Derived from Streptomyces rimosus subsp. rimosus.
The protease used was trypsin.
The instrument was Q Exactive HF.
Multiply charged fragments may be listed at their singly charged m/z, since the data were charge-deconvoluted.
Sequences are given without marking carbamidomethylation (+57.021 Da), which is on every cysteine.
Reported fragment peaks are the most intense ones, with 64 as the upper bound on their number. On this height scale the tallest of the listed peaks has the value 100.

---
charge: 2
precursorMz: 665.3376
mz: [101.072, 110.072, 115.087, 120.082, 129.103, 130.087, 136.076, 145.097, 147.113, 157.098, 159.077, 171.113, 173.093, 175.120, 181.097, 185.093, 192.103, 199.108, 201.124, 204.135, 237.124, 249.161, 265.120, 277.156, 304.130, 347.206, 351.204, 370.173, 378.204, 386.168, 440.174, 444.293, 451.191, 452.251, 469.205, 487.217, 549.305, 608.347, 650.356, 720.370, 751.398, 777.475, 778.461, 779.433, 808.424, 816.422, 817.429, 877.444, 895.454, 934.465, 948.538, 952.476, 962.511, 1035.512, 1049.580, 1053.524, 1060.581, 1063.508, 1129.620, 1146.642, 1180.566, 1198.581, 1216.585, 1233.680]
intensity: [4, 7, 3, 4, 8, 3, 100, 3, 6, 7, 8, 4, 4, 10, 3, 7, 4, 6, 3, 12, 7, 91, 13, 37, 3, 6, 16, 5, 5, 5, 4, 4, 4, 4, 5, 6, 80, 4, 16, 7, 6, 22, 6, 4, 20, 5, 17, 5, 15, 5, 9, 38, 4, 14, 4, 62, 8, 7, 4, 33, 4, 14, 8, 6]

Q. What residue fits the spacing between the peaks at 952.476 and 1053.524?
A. A residue mass of 101.048, that of threonine (T), matches the observed gap of 101.048.

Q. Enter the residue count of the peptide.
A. 13 residues long.

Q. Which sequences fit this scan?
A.
1. IYTGSGTTPTFGK - 99%

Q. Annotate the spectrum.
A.
mz,ion
120.08,imm(F)
129.10,y1-18
130.09,y1-17
136.08,imm(Y)
147.11,y1
159.08,int TG
171.11,int TP-28
181.10,int TP-18
199.11,int TP
204.14,y2
237.12,int YT-28
249.16,a2
265.12,int YT
277.16,b2
351.20,y3
378.20,b3
452.25,y4
549.31,y5
650.36,y6
751.40,y7
808.42,y8
877.44,y9-18
895.45,y9
934.47,y10-18
952.48,y10
1035.51,y11-18
1053.52,y11
1198.58,y12-18
1216.59,y12

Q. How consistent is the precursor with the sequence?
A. -0.4 ppm, based on a calculated m/z of 665.3379.

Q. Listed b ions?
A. b2 and b3.

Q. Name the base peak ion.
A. m/z 136.076 = imm(Y); the immonium ion of tyrosine.

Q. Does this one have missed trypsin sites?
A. None.